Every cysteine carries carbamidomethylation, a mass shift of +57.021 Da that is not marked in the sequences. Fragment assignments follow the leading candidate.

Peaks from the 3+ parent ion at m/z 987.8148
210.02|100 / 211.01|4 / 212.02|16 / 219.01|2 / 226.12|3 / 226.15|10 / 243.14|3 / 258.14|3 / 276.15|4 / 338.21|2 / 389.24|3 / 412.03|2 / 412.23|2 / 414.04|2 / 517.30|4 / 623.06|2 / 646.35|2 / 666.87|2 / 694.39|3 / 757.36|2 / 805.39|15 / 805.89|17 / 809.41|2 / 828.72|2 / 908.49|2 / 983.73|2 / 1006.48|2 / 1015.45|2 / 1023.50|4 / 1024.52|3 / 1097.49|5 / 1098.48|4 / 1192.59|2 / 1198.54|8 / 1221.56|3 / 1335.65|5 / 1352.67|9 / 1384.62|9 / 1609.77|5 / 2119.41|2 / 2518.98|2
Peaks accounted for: 276.15 (y2), 389.24 (y3), 517.30 (y4), 646.35 (y5), 1097.49 (y9), 1198.54 (y10), 1384.62 (y11), 1609.77 (y13), 805.39 (y13^2+), 338.21 (b3), 694.39 (b6), 809.41 (b7), 908.49 (b8), 1023.50 (b9), 1352.67 (b12), 258.14 (y2-H2O), 1006.48 (b9-NH3), 1335.65 (b12-NH3), 412.23 (PKW internal), 805.89 (y13^2+ 13C)
Ranked matches:
1. (-17.03)-QLINKNDVDITDPKWTGCSFEQLEK: 99%
Molecular formula: C130H201N33O44S | Monoisotopic mass: 2960.4226 Da | Mass error: -0.0 ppm | Bonds covered: 13 of 24 | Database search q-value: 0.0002 | Precursor neutral mass: 2960.423 Da

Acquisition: Species in the dataset: Leishmania tarentolae and Trypanosoma cruzi cruzi. The protein sample was treated with trypsin for digestion. Acquisition was done on Q Exactive.